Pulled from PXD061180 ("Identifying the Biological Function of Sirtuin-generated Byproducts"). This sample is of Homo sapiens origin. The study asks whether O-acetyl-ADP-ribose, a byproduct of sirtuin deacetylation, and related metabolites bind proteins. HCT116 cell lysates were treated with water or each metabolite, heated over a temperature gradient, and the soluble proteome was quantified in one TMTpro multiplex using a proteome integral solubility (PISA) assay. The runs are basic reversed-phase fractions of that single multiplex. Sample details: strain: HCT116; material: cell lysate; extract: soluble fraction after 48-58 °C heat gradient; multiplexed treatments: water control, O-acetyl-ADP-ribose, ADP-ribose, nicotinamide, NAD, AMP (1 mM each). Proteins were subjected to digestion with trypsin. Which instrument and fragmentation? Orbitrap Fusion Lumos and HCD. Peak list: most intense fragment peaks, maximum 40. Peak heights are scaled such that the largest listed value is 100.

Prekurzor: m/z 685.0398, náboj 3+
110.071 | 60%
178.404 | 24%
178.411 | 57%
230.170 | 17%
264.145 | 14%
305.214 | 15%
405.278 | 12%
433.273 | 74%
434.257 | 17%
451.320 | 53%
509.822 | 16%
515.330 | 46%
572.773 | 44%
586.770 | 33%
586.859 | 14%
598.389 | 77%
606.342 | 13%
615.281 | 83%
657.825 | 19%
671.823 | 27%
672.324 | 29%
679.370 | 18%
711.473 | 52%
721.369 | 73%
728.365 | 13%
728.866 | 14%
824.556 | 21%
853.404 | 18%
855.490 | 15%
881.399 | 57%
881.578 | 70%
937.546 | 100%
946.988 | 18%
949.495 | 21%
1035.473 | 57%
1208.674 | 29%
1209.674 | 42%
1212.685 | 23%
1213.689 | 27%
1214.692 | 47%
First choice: [+304.2071]-ETADC[+57.0215]PGHGLLFK[+304.2071]
Assignment confidence: firm
PTMs: a TMTpro tag on the N-terminus, carbamidomethylation on C5 and a TMTpro tag on K13; Elemental formula: C79[13C]14H147N19[15N]4O26S; Theoretical neutral mass: 2052.0959 Da; Precursor error: +0.8 ppm; Explained intensity: 57%; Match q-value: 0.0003; Protein match: tRNA-dihydrouridine(16/17) synthase [NAD(P)(+)]-like (DUS1L, Q6P1R4); Position in protein: 422-434; Organism: Homo sapiens; Precursor neutral mass: 2052.098 Da
Peaks accounted for:
110.071	immonium H
305.214	cleaved tag
434.257	b1
451.320	y1
509.822	y6++
586.770	b8++
586.859	y8++
598.389	y2
606.342	b3
615.281	b9++
671.823	b10++
672.324	b10++ isotope
679.370	parent-NH3+++
711.473	y3
721.369	b4
728.365	b11++
728.866	b11++ isotope
824.556	y4
853.404	a5
881.399	b5
881.578	y5
1035.473	b7